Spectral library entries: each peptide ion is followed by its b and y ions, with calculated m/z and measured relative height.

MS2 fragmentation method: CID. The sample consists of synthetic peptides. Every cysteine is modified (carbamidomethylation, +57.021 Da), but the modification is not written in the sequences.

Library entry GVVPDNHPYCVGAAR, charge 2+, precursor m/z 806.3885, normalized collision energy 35
(1455.680 : 1) y13
(1437.658 : 2) b14
(1366.621 : 1) b13
(1356.611 : 9) y12
(1295.584 : 1) b12
(1259.559 : 2) y11
(1238.562 : 3) b11
(1144.532 : 4) y10
(1139.494 : 1) b10
(1030.489 : 5) y9
(979.463 : 2) b9
(893.430 : 34) y8
(816.400 : 1) b8
(728.344 : 15) y13^2
(719.347 : 13) b7
(719.333 : 13) b14^2
(678.809 : 100) y12^2
(648.296 : 1) b12^2
(633.314 : 3) y6
(630.283 : 3) y11^2
(582.288 : 1) b6
(572.769 : 9) y10^2
(570.251 : 1) b10^2
(515.748 : 1) y9^2
(490.235 : 1) b9^2
(473.283 : 2) y5
(468.245 : 1) b5
(447.219 : 1) y8^2
(374.215 : 4) y4
(360.177 : 1) b7^2
(353.218 : 1) b4
(317.193 : 1) y3
(256.166 : 1) b3
(246.156 : 1) y2

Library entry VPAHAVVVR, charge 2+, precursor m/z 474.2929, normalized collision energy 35
(848.510 : 3) y8
(773.467 : 2) b8
(751.457 : 19) y7
(680.420 : 13) y6
(674.398 : 2) b7
(575.330 : 3) b6
(543.361 : 26) y5
(476.262 : 1) b5
(424.759 : 100) y8^2
(405.224 : 5) b4
(387.237 : 1) b8^2
(376.232 : 13) y7^2
(373.256 : 4) y3
(340.714 : 34) y6^2
(288.169 : 1) b6^2
(274.187 : 2) y2
(272.184 : 1) y5^2
(268.166 : 2) b3
(203.116 : 1) b4^2
(197.128 : 3) b2
(175.119 : 3) y1

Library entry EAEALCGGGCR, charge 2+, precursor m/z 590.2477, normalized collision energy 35
(1050.446 : 1) y10
(1005.376 : 2) b10
(979.408 : 5) y9
(850.366 : 18) y8
(845.346 : 2) b9
(788.324 : 3) b8
(779.329 : 32) y7
(731.303 : 4) b7
(674.281 : 10) b6
(666.245 : 100) y6
(525.726 : 3) y10^2
(514.251 : 18) b5
(506.214 : 56) y5
(490.208 : 13) y9^2
(449.193 : 11) y4
(425.687 : 7) y8^2
(401.167 : 4) b4
(392.171 : 8) y3
(390.168 : 4) y7^2
(335.150 : 4) y2
(333.626 : 3) y6^2
(330.130 : 4) b3
(201.087 : 6) b2
(175.119 : 1) y1

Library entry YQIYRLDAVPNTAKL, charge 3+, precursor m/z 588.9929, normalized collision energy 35
(1505.775 : 1) b13
(1197.695 : 1) y11
(1122.594 : 9) b9
(1041.594 : 1) y10
(1023.526 : 7) b8
(952.489 : 1) b7
(928.510 : 1) y9
(837.462 : 1) b6
(817.438 : 2) b14^2
(813.483 : 4) y8
(801.454 : 5) y14^2
(753.391 : 4) b13^2
(742.446 : 2) y7
(737.425 : 100) y13^2
(724.378 : 1) b5
(717.872 : 1) b12^2
(680.883 : 15) y12^2
(667.349 : 1) b11^2
(643.377 : 53) y6
(610.327 : 1) b10^2
(599.351 : 1) y11^2
(568.277 : 1) b4
(561.801 : 18) b9^2
(546.325 : 2) y5
(521.301 : 1) y10^2
(512.267 : 13) b8^2
(476.748 : 5) b7^2
(464.759 : 1) y9^2
(432.282 : 1) y4
(419.235 : 1) b6^2
(407.245 : 1) y8^2
(405.213 : 4) b3
(371.727 : 1) y7^2
(362.692 : 1) b5^2
(331.234 : 1) y3
(322.192 : 19) y6^2
(292.129 : 15) b2
(260.197 : 1) y2

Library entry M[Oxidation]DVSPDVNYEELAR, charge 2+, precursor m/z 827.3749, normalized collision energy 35
(1506.707 : 1) y13
(1479.631 : 3) b13
(1408.594 : 2) b12
(1391.680 : 7) y12
(1295.510 : 3) b11
(1292.612 : 69) y11
(1205.580 : 100) y10
(1166.467 : 3) b10
(1108.527 : 3) y9
(1037.424 : 3) b9
(993.500 : 6) y8
(894.432 : 25) y7
(874.361 : 3) b8
(780.389 : 9) y6
(760.318 : 11) b7
(753.857 : 1) y13^2
(696.344 : 4) y12^2
(661.250 : 3) b6
(646.810 : 5) y11^2
(617.325 : 6) y5
(603.293 : 6) y10^2
(554.767 : 1) y9^2
(546.223 : 1) b5
(497.254 : 1) y8^2
(488.283 : 4) y4
(449.170 : 17) b4
(362.138 : 22) b3
(359.240 : 2) y3
(263.070 : 6) b2
(246.156 : 1) y2

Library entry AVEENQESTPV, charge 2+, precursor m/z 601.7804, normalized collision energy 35
(1085.475 : 1) b10
(1032.448 : 1) y9
(988.422 : 100) b9
(903.405 : 4) y8
(887.374 : 17) b8
(800.342 : 13) b7
(774.363 : 9) y7
(671.299 : 20) b6
(660.320 : 6) y6
(543.241 : 27) b5
(532.261 : 25) y5
(429.198 : 6) b4
(403.219 : 4) y4
(316.187 : 16) y3
(300.155 : 3) b3
(215.139 : 61) y2
(171.113 : 1) b2

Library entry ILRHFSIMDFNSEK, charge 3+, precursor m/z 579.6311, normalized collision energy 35
(1374.699 : 1) b11
(1260.656 : 1) b10
(1217.551 : 1) y10
(1113.587 : 2) b9
(1070.482 : 13) y9
(998.560 : 3) b8
(983.450 : 31) y8
(870.366 : 100) y7
(867.520 : 26) b7
(812.401 : 17) y13^2
(795.890 : 16) b13^2
(755.859 : 25) y12^2
(754.436 : 32) b6
(739.326 : 93) y6
(731.369 : 11) b12^2
(687.853 : 11) b11^2
(677.808 : 4) y11^2
(667.404 : 12) b5
(630.832 : 9) b10^2
(624.299 : 46) y5
(609.279 : 6) y10^2
(557.297 : 81) b9^2
(535.745 : 5) y9^2
(520.335 : 26) b4
(499.784 : 59) b8^2
(492.229 : 9) y8^2
(477.230 : 10) y4
(435.687 : 14) y7^2
(434.264 : 85) b7^2
(383.277 : 4) b3
(377.722 : 78) b6^2
(370.167 : 3) y6^2
(363.187 : 11) y3
(334.206 : 24) b5^2
(276.155 : 2) y2
(260.671 : 3) b4^2
(239.119 : 1) y4^2
(227.175 : 3) b2
(182.097 : 1) y3^2

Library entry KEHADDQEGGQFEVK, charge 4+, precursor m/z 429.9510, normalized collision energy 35
(1067.439 : 1) b10
(953.396 : 1) b8
(893.436 : 1) y8
(824.353 : 1) b7
(785.842 : 1) b14^2
(764.394 : 11) y7
(736.308 : 14) b13^2
(730.326 : 1) y13^2
(707.372 : 13) y6
(696.295 : 1) b6
(671.787 : 9) b12^2
(661.797 : 1) y12^2
(650.351 : 14) y5
(626.278 : 1) y11^2
(598.252 : 42) b11^2
(581.268 : 1) b5
(568.765 : 1) y10^2
(534.223 : 41) b10^2
(530.234 : 1) y14^3
(524.230 : 20) b14^3
(522.292 : 100) y4
(511.251 : 2) y9^2
(505.712 : 44) b9^2
(491.208 : 15) b13^3
(477.202 : 37) b8^2
(466.241 : 1) b4
(448.193 : 5) b12^3
(447.222 : 2) y8^2
(412.680 : 48) b7^2
(399.171 : 54) b11^3
(395.204 : 2) b3
(382.701 : 17) y7^2
(375.224 : 15) y3
(356.484 : 27) b10^3
(354.190 : 12) y6^2
(348.651 : 5) b6^2
(337.477 : 45) b9^3
(325.679 : 19) y5^2
(318.470 : 32) b8^3
(275.456 : 1) b7^3
(261.650 : 17) y4^2
(258.145 : 1) b2
(246.181 : 12) y2
(233.624 : 1) b4^2
(198.106 : 1) b3^2
(194.427 : 1) b5^3
(188.116 : 1) y3^2
(156.085 : 1) b4^3
(147.113 : 8) y1
(132.406 : 1) b3^3

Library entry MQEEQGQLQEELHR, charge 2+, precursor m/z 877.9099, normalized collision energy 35
(1623.772 : 1) y13
(1580.701 : 30) b13
(1495.714 : 20) y12
(1443.642 : 9) b12
(1366.671 : 23) y11
(1330.558 : 11) b11
(1237.628 : 50) y10
(1201.515 : 13) b10
(1109.570 : 100) y9
(1072.473 : 14) b9
(1052.548 : 19) y8
(944.414 : 19) b8
(924.490 : 76) y7
(831.330 : 13) b7
(812.390 : 30) y13^2
(811.406 : 60) y6
(748.360 : 39) y12^2
(703.272 : 8) b6
(683.347 : 70) y5
(646.250 : 12) b5
(619.318 : 4) y10^2
(555.289 : 13) y9^2
(554.305 : 40) y4
(518.192 : 14) b4
(425.262 : 28) y3
(389.149 : 16) b3
(312.178 : 19) y2
(260.106 : 5) b2

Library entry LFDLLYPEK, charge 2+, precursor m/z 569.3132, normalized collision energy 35
(1024.535 : 5) y8
(991.513 : 4) b8
(877.467 : 89) y7
(862.471 : 1) b7
(765.418 : 38) b6
(762.440 : 16) y6
(649.356 : 35) y5
(602.355 : 55) b5
(536.271 : 100) y4
(512.771 : 2) y8^2
(489.271 : 21) b4
(381.723 : 1) y6^2
(376.187 : 21) b3
(373.208 : 53) y3
(325.181 : 1) y5^2
(276.155 : 1) y2
(261.160 : 18) b2

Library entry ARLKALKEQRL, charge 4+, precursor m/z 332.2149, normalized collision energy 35
(985.615 : 1) y8
(857.520 : 1) y7
(786.483 : 1) y6
(781.541 : 1) b7
(673.399 : 3) y5
(653.446 : 2) b6
(627.904 : 1) y10^2
(549.853 : 1) y9^2
(545.304 : 13) y4
(540.362 : 1) b5
(519.825 : 1) b9^2
(493.311 : 3) y8^2
(469.325 : 12) b4
(455.795 : 1) b8^2
(429.264 : 70) y7^2
(418.938 : 4) y10^3
(416.262 : 11) y3
(393.745 : 31) y6^2
(391.274 : 9) b7^2
(366.905 : 3) y9^3
(341.230 : 10) b3
(337.203 : 19) y5^2
(327.227 : 1) b6^2
(304.199 : 100) b8^3
(288.203 : 4) y2
(286.512 : 9) y7^3
(270.684 : 7) b5^2
(235.166 : 3) b4^2
(228.146 : 19) b2
(225.138 : 1) y5^3
(218.487 : 1) b6^3
(208.634 : 1) y3^2
(180.792 : 1) b5^3
(171.118 : 1) b3^2
(157.113 : 4) b4^3
(132.102 : 1) y1
(114.576 : 1) b2^2

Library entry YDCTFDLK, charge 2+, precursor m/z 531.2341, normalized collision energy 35
(915.355 : 5) b7
(898.398 : 27) y7
(802.271 : 40) b6
(783.371 : 100) y6
(687.244 : 3) b5
(623.340 : 30) y5
(540.176 : 2) b4
(522.292 : 64) y4
(449.702 : 6) y7^2
(439.128 : 18) b3
(392.189 : 9) y6^2
(375.224 : 10) y3
(312.174 : 1) y5^2
(279.098 : 35) b2
(260.197 : 38) y2

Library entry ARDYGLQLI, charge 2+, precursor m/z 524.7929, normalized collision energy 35
(917.484 : 13) b8
(821.440 : 1) y7
(804.400 : 29) b7
(706.413 : 1) y6
(676.341 : 10) b6
(563.257 : 1) b5
(543.350 : 1) y5
(506.236 : 4) b4
(489.274 : 1) y8^2
(486.329 : 1) y4
(459.246 : 100) b8^2
(402.704 : 7) b7^2
(373.245 : 6) y3
(343.172 : 1) b3
(338.674 : 1) b6^2
(282.132 : 1) b5^2
(245.186 : 12) y2
(228.146 : 1) b2